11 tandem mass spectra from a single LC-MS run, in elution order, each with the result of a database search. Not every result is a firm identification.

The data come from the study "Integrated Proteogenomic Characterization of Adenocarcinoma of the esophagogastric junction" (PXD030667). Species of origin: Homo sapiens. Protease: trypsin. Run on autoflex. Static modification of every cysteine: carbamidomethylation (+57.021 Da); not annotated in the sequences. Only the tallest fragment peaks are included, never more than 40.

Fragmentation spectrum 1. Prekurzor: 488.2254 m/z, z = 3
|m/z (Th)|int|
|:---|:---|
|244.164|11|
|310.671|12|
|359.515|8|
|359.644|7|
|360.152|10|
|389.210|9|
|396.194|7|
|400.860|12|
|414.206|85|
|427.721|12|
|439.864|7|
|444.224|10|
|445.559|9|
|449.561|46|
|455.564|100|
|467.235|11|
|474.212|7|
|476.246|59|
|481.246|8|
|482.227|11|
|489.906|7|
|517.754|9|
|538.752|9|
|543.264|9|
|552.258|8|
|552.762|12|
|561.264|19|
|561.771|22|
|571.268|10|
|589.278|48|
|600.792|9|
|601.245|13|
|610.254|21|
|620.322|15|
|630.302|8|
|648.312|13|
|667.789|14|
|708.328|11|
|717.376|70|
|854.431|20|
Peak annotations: y2 244.164, b4-H3PO4 414.206, y7^2+ 427.721, precursor-H3PO4^3+ 455.564, y8-H2O^2+ 467.235, y8^2+ 476.246, precursor-H2O^3+ 482.227, b9-H3PO4^2+ 517.754, b10-H3PO4^2+ 561.264, b10-H3PO4^2+ iso1 561.771, y5-H2O 571.268, y5 589.278, b10-H2O^2+ 601.245, b10^2+ 610.254, b6-H3PO4 648.312, internal PHKEES 708.328, y6 717.376, y7 854.431
Putative IDs:
- RTSS(+79.97)PHKEESPK (prob. 60%)
- RTS(+79.97)SPHKEESPK (prob. 25%)
- RT(+79.97)SSPHKEESPK (prob. 15%)
The peaks do not settle the modification site.

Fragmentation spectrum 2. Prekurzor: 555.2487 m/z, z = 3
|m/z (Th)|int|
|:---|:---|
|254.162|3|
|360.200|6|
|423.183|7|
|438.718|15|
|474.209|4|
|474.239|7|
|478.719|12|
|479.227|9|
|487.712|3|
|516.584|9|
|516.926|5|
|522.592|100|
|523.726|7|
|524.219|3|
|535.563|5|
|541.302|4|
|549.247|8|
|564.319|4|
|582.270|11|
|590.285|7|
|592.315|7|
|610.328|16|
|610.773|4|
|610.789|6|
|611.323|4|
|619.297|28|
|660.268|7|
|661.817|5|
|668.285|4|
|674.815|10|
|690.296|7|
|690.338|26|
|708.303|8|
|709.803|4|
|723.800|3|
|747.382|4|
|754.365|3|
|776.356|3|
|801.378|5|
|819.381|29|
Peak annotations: b2 254.162, b7^2+ 423.183, b8-H3PO4^2+ 438.718, b9-H3PO4^2+ 474.239, y9^2+ 478.719, b8^2+ 487.712, precursor-H3PO4^3+ 522.592, precursor-H2O^3+ 549.247, b11-H3PO4^2+ 582.270, b6-H3PO4 610.328, b12-H3PO4^2+ 610.789, y6 619.297, b13-H3PO4^2+ 674.815, b6-H2O 690.296, y7 690.338, b6 708.303, b13^2+ 723.800, b7-H3PO4 747.382, y8-H2O 801.378, y8 819.381
Putative IDs:
- RPLS(+79.97)SSHEASEGQAK (prob. 55%)
- RPLSSS(+79.97)HEASEGQAK (prob. 30%)
- RPLSS(+79.97)SHEASEGQAK (prob. 10%)
The peaks do not settle the modification site.

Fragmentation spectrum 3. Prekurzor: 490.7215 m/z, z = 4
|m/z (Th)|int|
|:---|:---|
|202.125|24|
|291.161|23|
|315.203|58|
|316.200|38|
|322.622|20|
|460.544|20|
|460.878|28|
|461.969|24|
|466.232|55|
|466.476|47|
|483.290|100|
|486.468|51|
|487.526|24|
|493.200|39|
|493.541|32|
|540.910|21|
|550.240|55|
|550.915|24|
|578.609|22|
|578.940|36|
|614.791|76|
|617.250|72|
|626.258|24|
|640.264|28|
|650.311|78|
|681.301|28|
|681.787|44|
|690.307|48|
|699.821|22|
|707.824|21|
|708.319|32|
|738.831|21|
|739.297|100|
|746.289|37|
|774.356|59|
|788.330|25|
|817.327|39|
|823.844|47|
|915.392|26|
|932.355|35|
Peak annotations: y3 315.203, b5-NH3^2+ 322.622, precursor-H3PO4^4+ 466.232, y5 483.290, precursor-NH3^4+ 486.468, b12^3+ 493.200, y11^2+ 614.791, y12^2+ 650.311, b11^2+ 681.787, b12-H3PO4^2+ 690.307, y13^2+ 707.824, y13^2+ iso1 708.319, b13-H3PO4^2+ 738.831, b12^2+ 739.297, b14-H3PO4^2+ 774.356
Putative IDs:
- KLS(+79.97)HDAESEREDPAPAK (prob. 90%)

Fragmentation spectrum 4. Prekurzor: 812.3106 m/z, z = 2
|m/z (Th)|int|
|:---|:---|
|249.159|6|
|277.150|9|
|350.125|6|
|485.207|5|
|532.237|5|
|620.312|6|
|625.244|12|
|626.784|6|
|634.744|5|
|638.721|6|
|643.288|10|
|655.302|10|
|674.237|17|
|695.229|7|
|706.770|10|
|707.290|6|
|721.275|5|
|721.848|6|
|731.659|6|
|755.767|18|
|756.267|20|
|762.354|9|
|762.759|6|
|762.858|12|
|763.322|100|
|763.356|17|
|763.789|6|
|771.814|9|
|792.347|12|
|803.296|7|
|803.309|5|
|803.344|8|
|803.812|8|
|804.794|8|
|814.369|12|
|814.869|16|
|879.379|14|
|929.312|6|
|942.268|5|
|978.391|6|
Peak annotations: a2 249.159, b2 277.150, b5-H3PO4 532.237, y12-H3PO4^2+ 625.244, y11^2+ 638.721, y12^2+ 674.237, y13-H3PO4^2+ 706.770, y13^2+ 755.767, y13^2+ iso1 756.267, precursor-H3PO4^2+ 763.322, y7 792.347, precursor-H2O^2+ 803.309, precursor-NH3^2+ 803.812, y8 879.379
Putative IDs:
- LYADS(+79.97)DSGDDSDKR (prob. 99%)

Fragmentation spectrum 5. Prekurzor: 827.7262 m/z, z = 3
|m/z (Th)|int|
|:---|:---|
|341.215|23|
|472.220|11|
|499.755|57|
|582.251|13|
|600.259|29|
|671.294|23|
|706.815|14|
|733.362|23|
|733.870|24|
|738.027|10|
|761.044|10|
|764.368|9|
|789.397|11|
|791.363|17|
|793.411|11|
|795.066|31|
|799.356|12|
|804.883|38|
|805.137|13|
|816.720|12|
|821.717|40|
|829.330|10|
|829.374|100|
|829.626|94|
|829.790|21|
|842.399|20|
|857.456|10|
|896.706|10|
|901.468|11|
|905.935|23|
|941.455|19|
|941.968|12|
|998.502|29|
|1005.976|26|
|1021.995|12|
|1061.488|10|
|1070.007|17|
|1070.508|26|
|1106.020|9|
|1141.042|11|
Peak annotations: y3 341.215, y9^2+ 499.755, b6-H2O 582.251, b6 600.259, b7 671.294, y6 733.362, y14^2+ 733.870, precursor-H3PO4^3+ 795.066, b9 799.356, precursor-H2O^3+ 821.717, y18^2+ 905.935, y19^2+ 941.455, y9 998.502, y20^2+ 1005.976, b22-H3PO4^2+ 1021.995, y21-NH3^2+ 1061.488, y21^2+ 1070.007, b23-H3PO4^2+ 1070.508, y23^2+ 1141.042
Putative IDs:
- EAAAQEAGADTPGKGEPPAPKS(+79.97)PPK (prob. 99%)

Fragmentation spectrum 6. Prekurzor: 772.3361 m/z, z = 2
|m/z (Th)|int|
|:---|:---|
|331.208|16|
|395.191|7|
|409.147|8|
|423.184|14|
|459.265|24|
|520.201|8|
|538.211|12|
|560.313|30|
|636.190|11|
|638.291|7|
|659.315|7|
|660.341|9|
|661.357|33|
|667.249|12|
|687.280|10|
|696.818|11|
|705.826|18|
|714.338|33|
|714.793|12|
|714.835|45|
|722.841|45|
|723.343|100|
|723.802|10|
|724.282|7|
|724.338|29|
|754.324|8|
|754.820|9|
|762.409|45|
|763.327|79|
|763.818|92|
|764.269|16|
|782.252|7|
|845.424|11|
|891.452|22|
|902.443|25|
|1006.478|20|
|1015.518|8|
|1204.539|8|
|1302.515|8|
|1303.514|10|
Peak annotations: y3 331.208, b3 409.147, y4 459.265, y5 560.313, b5-NH3 636.190, y12-H3PO4^2+ 659.315, y6 661.357, precursor-H3PO4^2+ 723.343, y7 762.409, precursor-H2O^2+ 763.327, precursor-NH3^2+ 763.818, b6 782.252, y8 891.452, y9 1006.478, y11-H3PO4 1204.539, y11 1302.515, y11 iso1 1303.514
Putative IDs:
- QLS(+79.97)EDETTTQGVR (prob. 99%)

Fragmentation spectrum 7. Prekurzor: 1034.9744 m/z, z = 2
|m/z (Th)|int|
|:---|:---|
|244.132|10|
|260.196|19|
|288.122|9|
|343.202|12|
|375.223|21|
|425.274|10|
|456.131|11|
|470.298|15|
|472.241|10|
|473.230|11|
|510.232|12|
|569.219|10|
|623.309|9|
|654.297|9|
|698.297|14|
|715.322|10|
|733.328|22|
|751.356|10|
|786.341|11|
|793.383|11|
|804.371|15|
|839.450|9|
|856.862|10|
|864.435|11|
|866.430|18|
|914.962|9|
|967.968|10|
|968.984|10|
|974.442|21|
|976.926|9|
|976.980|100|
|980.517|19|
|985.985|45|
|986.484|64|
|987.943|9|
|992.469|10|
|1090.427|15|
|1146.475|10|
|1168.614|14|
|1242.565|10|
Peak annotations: b3 244.132, y2 260.196, y3 375.223, b5 470.298, y4-H2O 472.241, y4-NH3 473.230, y7-H3PO4 733.328, y15-H3PO4^2+ 751.356, y8-H3PO4 804.371, y16^2+ 856.862, y17-H3PO4^2+ 864.435, b9 866.430, precursor-H3PO4^2+ 985.985, precursor-H3PO4^2+ iso1 986.484, y10-H3PO4 992.469, y10 1090.427
Putative IDs:
- GSVILDSGHLSTASSS(+79.97)DDLK (prob. 35%)
- GSVILDSGHLSTASS(+79.97)SDDLK (prob. 25%)
- GSVILDSGHLSTAS(+79.97)SSDDLK (prob. 20%)
The peaks do not settle the modification site.

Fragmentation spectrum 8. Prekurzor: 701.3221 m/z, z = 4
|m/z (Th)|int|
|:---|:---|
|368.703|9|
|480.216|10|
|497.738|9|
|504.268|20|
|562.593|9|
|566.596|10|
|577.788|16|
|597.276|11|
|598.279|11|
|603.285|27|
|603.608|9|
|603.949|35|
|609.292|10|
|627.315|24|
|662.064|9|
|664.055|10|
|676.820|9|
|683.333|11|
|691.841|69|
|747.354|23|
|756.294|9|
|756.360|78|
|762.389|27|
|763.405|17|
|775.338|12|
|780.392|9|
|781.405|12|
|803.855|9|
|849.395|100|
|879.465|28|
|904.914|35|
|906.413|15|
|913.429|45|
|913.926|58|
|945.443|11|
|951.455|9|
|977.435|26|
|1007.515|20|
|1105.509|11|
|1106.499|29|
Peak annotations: b8-H2O^2+ 480.216, b9-H3PO4^2+ 504.268, y13^3+ 566.596, y9^2+ 577.788, y14^3+ 609.292, y10^2+ 627.315, y11-NH3^2+ 683.333, y11^2+ 691.841, y12-H2O^2+ 747.354, y12^2+ 756.360, b12^2+ 775.338, b7-H3PO4 780.392, y13^2+ 849.395, b8-H3PO4 879.465, y14-NH3^2+ 904.914, y14^2+ 913.429, y14^2+ iso1 913.926, b8 977.435, b9-H3PO4 1007.515, b9 1105.509
Putative IDs:
- EIRPNS(+79.97)TVQWEEVCRPWVSGHR (prob. 80%)
- EIRPNST(+79.97)VQWEEVCRPWVSGHR (prob. 10%)
The peaks do not settle the modification site.

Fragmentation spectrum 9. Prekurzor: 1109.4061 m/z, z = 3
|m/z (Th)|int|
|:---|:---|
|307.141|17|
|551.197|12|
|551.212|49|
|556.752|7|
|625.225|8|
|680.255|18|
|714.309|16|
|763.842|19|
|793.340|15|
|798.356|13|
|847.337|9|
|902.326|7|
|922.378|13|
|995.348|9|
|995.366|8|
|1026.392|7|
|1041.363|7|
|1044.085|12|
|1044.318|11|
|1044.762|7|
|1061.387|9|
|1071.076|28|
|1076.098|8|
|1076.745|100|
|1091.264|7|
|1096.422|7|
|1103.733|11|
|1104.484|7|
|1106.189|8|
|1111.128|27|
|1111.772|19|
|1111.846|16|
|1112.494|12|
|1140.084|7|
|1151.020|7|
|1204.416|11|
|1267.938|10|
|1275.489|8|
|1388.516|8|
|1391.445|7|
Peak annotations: y2 307.141, y4 551.212, y5 680.255, y6 793.340, y7 922.378, b18^2+ 1026.392, precursor-H3PO4^3+ 1076.745, b20-H3PO4^2+ 1096.422, precursor-NH3^3+ 1103.733, b24^2+ 1388.516
Putative IDs:
- LPYHLGDDAEEGEVS(+79.97)DEDS(+79.97)ADEIEDECK (prob. 60%)
- LPY(+79.97)HLGDDAEEGEVSDEDS(+79.97)ADEIEDECK (prob. 25%)
The peaks do not settle the modification site.

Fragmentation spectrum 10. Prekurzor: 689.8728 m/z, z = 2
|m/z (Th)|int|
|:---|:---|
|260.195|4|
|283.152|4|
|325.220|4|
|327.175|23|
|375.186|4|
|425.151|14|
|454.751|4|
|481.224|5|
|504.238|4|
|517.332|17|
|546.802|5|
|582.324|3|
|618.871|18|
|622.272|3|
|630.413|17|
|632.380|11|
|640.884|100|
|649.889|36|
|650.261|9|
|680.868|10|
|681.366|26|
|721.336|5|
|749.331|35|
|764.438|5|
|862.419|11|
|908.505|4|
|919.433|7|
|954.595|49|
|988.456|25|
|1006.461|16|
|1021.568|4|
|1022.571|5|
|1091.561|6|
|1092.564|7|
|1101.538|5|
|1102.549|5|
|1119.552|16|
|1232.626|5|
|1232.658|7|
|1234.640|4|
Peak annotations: y2 260.195, b3-H3PO4 327.175, b3 425.151, b9-H3PO4^2+ 454.751, y5 517.332, internal PQVLGS 582.324, y6 630.413, precursor-H3PO4^2+ 640.884, b5 650.261, precursor-H2O^2+ 680.868, precursor-NH3^2+ 681.366, a6 721.336, b6 749.331, b7-H3PO4 764.438, b7 862.419, b8 919.433, y9 954.595, b9-H2O 988.456, b9 1006.461, b10-H3PO4 1021.568, b10-H3PO4 iso1 1022.571, b10-H2O 1101.538, b10-H2O iso1 1102.549, b10 1119.552, b11 1232.626
Putative IDs:
- RTS(+79.97)PQVLGSILK (prob. 95%)

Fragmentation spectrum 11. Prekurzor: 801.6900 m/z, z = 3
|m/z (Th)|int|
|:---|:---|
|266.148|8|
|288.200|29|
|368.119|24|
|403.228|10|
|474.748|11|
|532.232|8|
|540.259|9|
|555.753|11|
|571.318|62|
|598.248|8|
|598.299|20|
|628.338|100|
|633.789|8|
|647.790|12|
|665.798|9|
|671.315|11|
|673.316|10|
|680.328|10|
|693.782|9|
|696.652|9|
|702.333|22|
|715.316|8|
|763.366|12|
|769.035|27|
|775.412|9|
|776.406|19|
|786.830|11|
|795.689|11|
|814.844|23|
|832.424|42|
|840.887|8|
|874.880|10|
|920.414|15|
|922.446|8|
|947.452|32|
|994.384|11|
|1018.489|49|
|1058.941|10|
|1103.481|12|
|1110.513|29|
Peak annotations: y2 288.200, b3 368.119, y3 403.228, b9^2+ 532.232, y10^2+ 555.753, y5 571.318, b11-H3PO4^2+ 598.299, y6 628.338, precursor-H3PO4^3+ 769.035, y7 775.412, precursor-H2O^3+ 795.689, b14^2+ 814.844, y8 832.424, y16^2+ 920.414, y9 947.452, y18^2+ 1018.489, y10 1110.513
Putative IDs:
- SLS(+79.97)PVFNHTMVYDGFGPADLR (prob. 65%)
- S(+79.97)LSPVFNHTMVYDGFGPADLR (prob. 30%)
The peaks do not settle the modification site.